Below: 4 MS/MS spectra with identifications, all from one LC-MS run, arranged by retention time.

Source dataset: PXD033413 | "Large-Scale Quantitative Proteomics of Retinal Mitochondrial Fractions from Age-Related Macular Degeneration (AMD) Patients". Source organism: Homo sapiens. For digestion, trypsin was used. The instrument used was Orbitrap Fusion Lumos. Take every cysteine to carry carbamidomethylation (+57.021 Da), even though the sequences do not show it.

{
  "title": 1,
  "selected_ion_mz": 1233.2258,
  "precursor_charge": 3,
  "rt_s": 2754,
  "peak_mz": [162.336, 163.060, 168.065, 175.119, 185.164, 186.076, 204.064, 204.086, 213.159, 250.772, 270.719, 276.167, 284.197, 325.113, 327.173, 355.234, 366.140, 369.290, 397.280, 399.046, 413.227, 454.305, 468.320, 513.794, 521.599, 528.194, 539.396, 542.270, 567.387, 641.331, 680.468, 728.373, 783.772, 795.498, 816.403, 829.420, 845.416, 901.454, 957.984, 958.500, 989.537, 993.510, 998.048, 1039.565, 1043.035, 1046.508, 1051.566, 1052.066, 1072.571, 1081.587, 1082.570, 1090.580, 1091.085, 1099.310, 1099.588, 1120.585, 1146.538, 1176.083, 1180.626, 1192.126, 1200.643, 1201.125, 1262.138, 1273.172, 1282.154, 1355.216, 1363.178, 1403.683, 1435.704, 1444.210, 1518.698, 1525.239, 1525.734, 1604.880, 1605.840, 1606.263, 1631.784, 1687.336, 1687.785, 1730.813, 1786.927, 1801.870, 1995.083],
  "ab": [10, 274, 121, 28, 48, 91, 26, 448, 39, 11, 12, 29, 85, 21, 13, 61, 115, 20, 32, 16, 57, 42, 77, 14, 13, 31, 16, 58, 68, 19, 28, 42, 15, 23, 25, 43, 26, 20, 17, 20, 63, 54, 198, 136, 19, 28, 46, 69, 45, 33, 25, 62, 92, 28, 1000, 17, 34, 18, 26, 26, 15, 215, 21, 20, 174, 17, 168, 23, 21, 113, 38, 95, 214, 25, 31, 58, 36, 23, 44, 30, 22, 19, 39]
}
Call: LVALAVIDEKN(HexNAc2Hex8)TSVEHTR
How sure: 0.90
Close rivals: none close
Modified residues: an N-glycan of composition HexNAc2Hex8 on N11
Calculated monoisotopic mass: 3696.6610 Da
Precursor error: -1.5 ppm
Bonds covered: 14 of 17
Stretches of unproven order: L1-V2, E9-N11
Ion assignments:
  175.119 y1
  276.167 y2
  413.227 y3
  542.270 y4
  641.331 y5
  728.373 y6
  829.420 y7
  213.159 b2
  284.197 b3
  397.280 b4
  468.320 b5
  567.387 b6
  680.468 b7
  795.498 b8
  185.164 a2
  168.065 HexNAc-2H2O oxonium
  186.076 HexNAc-H2O oxonium
  204.086 HexNAc oxonium
  366.140 HexHexNAc oxonium
  528.194 Hex2HexNAc oxonium
  998.048 Y0 2+
  1099.588 Y1 2+
  1201.125 Y2 2+
  1282.154 Y3 2+
  1363.178 Y4 2+
  1444.210 Y5 2+
  1995.083 Y0
  355.234 int VALA

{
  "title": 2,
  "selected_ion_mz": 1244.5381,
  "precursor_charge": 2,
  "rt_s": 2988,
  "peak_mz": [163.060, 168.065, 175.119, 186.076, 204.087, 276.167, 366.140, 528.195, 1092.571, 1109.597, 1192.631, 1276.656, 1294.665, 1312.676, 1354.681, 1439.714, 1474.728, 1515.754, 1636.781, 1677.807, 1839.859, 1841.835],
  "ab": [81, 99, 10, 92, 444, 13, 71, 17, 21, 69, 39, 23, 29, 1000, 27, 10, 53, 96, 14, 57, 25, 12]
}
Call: GSLSYLN(HexNAc2Hex6)VTR
How sure: 0.90
Close rivals: none close
Modified residues: an N-glycan of composition HexNAc2Hex6 on N7
Calculated monoisotopic mass: 2487.0634 Da
Precursor error: -0.7 ppm
Bonds covered: 2 of 9
Stretches of unproven order: G1-V8
Ion assignments:
  175.119 y1
  276.167 y2
  168.065 HexNAc-2H2O oxonium
  186.076 HexNAc-H2O oxonium
  204.087 HexNAc oxonium
  366.140 HexHexNAc oxonium
  528.195 Hex2HexNAc oxonium
  1109.597 Y0
  1312.676 Y1
  1515.754 Y2
  1677.807 Y3
  1839.859 Y4

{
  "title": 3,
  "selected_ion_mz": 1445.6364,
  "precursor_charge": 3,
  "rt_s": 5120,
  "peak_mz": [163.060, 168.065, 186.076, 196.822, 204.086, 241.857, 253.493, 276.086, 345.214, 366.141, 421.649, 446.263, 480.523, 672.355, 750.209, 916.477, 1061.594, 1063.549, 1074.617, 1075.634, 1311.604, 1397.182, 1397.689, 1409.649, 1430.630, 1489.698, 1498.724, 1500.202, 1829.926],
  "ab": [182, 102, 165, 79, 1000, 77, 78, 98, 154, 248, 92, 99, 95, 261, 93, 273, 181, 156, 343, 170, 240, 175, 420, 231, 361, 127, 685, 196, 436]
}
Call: VFKPPSSTEALN(HexNAc2Hex7)DSQEFPFPETPTK picked at isotope +1
How sure: 0.90
Close rivals: none close
Modified residues: an N-glycan of composition HexNAc2Hex7 on N12
Calculated monoisotopic mass: 4332.8830 Da
Bonds covered: 5 of 24
Stretches of unproven order: V1-E16, P18-F19, P20-E21, P23-K25
Ion assignments:
  345.214 y3
  446.263 y4
  672.355 y6
  916.477 y8
  1063.549 y9
  168.065 HexNAc-2H2O oxonium
  186.076 HexNAc-H2O oxonium
  204.086 HexNAc oxonium
  366.141 HexHexNAc oxonium
  1397.182 Y0 2+
  1498.724 Y1 2+
  1397.689 Y0 2+ 13C

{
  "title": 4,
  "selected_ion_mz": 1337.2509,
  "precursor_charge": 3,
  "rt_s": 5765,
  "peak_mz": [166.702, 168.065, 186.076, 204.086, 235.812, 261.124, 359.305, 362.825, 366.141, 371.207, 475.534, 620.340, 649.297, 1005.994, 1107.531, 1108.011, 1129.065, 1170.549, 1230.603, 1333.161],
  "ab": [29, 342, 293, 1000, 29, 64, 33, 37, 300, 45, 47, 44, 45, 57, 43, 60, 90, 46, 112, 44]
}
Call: VFPYISVMVNNGSLSYDHSK, glycosylated (about 1753 Da of glycan, composition uncertain)
How sure: 0.90
Close rivals: none close
Ion assignments:
  371.207 y3
  649.297 y5
  1005.994 y18 2+
  620.340 b5
  168.065 HexNAc-2H2O oxonium
  186.076 HexNAc-H2O oxonium
  204.086 HexNAc oxonium
  366.141 HexHexNAc oxonium
  1129.065 Y0 2+
  1230.603 Y1 2+
  261.124 int PY